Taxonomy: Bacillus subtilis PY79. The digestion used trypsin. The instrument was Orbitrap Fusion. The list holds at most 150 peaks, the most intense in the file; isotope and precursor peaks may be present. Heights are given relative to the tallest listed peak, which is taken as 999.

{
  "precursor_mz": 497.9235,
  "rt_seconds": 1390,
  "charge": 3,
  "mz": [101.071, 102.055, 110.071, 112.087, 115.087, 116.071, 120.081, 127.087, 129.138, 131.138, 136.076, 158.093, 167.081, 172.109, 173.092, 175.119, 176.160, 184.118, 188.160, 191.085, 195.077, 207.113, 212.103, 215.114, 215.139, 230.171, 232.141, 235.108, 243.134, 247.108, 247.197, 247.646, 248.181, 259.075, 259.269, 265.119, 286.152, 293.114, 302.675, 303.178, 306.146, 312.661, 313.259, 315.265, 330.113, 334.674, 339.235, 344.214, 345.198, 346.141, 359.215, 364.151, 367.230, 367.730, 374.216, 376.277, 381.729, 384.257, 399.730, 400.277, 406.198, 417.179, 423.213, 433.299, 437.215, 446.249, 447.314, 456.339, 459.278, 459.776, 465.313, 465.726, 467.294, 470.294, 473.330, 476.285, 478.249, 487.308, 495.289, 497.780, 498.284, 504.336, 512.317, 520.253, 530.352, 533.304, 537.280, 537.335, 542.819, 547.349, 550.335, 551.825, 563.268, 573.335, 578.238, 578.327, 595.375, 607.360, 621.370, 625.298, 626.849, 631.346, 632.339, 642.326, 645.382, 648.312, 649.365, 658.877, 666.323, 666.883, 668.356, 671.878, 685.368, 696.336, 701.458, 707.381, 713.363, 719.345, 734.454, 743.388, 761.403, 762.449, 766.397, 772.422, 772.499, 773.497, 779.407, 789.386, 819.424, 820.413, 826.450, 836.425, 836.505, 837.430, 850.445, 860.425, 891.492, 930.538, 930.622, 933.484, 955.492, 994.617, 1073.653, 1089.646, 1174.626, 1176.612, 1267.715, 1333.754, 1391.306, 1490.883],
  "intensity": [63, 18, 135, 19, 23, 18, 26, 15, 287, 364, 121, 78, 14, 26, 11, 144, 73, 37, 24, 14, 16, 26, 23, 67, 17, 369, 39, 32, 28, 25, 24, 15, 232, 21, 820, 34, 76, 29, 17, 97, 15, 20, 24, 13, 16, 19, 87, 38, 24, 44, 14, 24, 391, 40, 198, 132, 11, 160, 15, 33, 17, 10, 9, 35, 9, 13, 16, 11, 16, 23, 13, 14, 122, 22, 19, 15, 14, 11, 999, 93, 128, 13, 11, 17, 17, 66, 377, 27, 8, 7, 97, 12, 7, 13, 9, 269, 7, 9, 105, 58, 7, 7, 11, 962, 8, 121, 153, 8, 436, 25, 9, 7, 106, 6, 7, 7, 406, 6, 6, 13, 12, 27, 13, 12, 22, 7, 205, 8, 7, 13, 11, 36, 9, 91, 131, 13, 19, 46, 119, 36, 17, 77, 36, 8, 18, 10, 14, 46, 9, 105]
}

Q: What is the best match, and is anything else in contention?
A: [TMT6plex]-HQM[Oxidation]ALEYAAGR
Estimated confidence: 99%

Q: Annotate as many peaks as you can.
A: 101.071: imm(Q) | 102.055: imm(E) | 110.071: imm(H) | 112.087: imm(R-NH3) | 129.138: tag reporter | 131.138: tag reporter | 136.076: imm(Y) | 158.093: y1-NH3 | 175.119: y1 | 184.118: b1(2+) | 207.113: int YA-CO | 215.114: y2-NH3 | 215.139: int LE-CO | 230.171: tag ion | 232.141: y2 | 235.108: int YA | 243.134: int LE | 265.119: int EY-CO | 286.152: y3-NH3 | 293.114: int EY | 303.178: y3 | 306.146: int YAA | 312.661: b3-H2O(2+) | 339.235: a1 | 346.141: int EYA-H2O | 364.151: int EYA | 367.230: b1 | 374.216: y4 | 406.198: int LEY | 467.294: a2 | 478.249: b6(2+) | 495.289: b2 | 520.253: y5-NH3 | 537.280: y5 | 563.268: y10(2+) | 578.327: b3-CH4SO | 625.298: b3-NH3 | 642.326: b3 | 648.312: y6-H2O | 649.365: b4-CH4SO | 666.323: y6 | 685.368: a4 | 696.336: b4-NH3 | 713.363: b4 | 761.403: y7-H2O | 762.449: b5-CH4SO | 779.407: y7 | 826.450: b5 | 850.445: y8 | 891.492: b6-CH4SO | 933.484: y9-CH4SO | 955.492: b6

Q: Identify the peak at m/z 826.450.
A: The ion b5 accounts for m/z 826.450: the first 5 residues (HQMAL), charge 1+.

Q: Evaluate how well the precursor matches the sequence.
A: Theoretical m/z = 497.9240, thus error = -1.1 ppm.

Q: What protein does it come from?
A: Isochorismatase (dhbB, P45743), residues 186 to 196.

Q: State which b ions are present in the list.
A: b1, b2, b3, b4, b5 and b6.